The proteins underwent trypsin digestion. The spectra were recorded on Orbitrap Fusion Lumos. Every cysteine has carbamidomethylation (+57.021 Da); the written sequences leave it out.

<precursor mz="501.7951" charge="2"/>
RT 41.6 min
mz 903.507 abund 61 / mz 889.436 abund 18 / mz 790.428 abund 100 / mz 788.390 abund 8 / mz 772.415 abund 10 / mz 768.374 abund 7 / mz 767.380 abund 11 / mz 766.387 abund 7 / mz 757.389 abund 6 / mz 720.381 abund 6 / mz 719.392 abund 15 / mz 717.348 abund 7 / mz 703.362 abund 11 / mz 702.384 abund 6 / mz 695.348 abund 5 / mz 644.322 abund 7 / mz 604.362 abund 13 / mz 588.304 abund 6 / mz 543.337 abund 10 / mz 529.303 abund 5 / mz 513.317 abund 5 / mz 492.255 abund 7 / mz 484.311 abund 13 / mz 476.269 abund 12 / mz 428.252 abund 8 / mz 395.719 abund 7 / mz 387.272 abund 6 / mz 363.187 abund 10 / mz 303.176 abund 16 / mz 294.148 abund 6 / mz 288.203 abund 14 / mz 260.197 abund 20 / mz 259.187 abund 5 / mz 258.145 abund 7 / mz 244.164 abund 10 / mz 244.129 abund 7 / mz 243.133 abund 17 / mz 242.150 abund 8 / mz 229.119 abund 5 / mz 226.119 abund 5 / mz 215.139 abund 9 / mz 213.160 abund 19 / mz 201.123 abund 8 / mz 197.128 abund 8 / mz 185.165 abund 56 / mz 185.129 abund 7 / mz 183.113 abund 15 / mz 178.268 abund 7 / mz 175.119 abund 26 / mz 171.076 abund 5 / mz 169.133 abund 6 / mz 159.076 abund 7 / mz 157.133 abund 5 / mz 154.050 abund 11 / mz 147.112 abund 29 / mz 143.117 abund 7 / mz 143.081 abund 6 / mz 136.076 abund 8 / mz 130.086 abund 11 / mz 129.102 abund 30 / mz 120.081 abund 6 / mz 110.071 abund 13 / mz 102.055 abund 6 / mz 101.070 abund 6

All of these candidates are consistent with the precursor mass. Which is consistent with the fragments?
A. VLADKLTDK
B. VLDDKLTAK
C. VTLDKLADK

A, peptide VLADKLTDK. Matched fragment ions of the b and y series: 9 for A, 5 for B and 3 for C.

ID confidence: 0.99
Assignments: 129.102 = y1-H2O | 130.086 = y1-NH3 | 147.112 = y1 | 157.133 = int LA-CO | 185.129 = int LA | 185.165 = a2 | 197.128 = int LT-H2O | 213.160 = b2 | 215.139 = int LT | 244.129 = y2-H2O | 363.187 = y3 | 395.719 = y7^2+ | 428.252 = int LADK | 476.269 = y4 | 604.362 = y5 | 719.392 = y6 | 772.415 = y7-H2O | 790.428 = y7 | 903.507 = y8